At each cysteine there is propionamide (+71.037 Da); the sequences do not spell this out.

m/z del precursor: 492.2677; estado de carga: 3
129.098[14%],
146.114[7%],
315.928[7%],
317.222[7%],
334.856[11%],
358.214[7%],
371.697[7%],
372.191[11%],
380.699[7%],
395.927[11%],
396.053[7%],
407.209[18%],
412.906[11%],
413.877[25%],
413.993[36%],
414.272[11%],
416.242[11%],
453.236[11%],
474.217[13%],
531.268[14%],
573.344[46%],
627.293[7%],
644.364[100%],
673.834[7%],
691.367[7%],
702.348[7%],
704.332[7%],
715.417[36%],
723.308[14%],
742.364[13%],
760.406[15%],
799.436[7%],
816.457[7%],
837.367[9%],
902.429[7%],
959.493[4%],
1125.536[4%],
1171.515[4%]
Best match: SKVTDQTAAGQAGIK
Estimated confidence: confident
Elemental formula: C61H107N19O23
Explained intensity: 52%
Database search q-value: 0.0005
From protein: Immunoglobulin-like and fibronectin type III domain-containing protein 1 (A0A8C4DTH1)
Protein's organism: Dicentrarchus labrax
Neutral mass: 1473.781 Da
Annotation:
| m/z | ion |
|---|---|
| 317.22 | y3 |
| 573.34 | y6 |
| 644.36 | y7 |
| 715.42 | y8 |
| 358.21 | y8++ |
| 816.46 | y9 |
| 760.41 | b7 |
| 380.70 | b7++ |
| 959.49 | b10 |
| 799.44 | y9-NH3 |
| 742.36 | b7-H2O |
| 371.70 | b7-H2O++ |
| 372.19 | b7-NH3++ |
| 407.21 | b8-H2O++ |

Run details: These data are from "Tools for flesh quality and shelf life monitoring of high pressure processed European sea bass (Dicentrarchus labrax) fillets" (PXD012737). The origin of the sample is Dicentrarchus labrax. Experimental condition: run type: pooled QC. Digestion protease: trypsin. Instrument of acquisition: TripleTOF 5600.